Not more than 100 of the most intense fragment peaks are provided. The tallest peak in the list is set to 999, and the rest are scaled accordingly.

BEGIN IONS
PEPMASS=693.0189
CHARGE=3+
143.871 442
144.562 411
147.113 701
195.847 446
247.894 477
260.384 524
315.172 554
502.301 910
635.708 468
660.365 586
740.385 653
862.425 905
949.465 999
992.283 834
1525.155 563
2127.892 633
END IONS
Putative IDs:
1. KPPTTTNVTSTSDSSAAAAAAK 0.90
PTMs: none; Chemical formula: C85H145N25O35; Calculated monoisotopic mass: 2076.0335 Da; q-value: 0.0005; Source protein: Histone H1 (CELE_ZK484.3, O44895); Protein positions: 232-253; Observed mass: 2076.035 Da; Residues whose order the peaks leave open: K1-N7, V8-T11, D13-S14, S15-A16
Ions assigned: [(147.113, "y1+ +K"), (502.301, "y6+"), (660.365, "y8+ +SA"), (862.425, "y10+ +DS"), (949.465, "y11+ +S"), (740.385, "b7+")]

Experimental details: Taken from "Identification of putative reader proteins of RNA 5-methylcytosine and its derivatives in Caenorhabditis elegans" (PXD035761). Sample origin: Caenorhabditis elegans. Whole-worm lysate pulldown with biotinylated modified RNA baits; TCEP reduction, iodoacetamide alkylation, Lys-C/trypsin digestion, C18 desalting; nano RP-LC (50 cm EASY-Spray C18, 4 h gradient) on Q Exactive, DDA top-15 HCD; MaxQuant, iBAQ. Experimental condition: material: whole worm lysate, RNA bait pulldown; time: gravid adult; medium: NGM plates with E. coli HB101. Protease used: trypsin. Note that the instrument was Q Exactive. Fragment m/z values are singly charged equivalents where a charge could be assigned, and as recorded otherwise.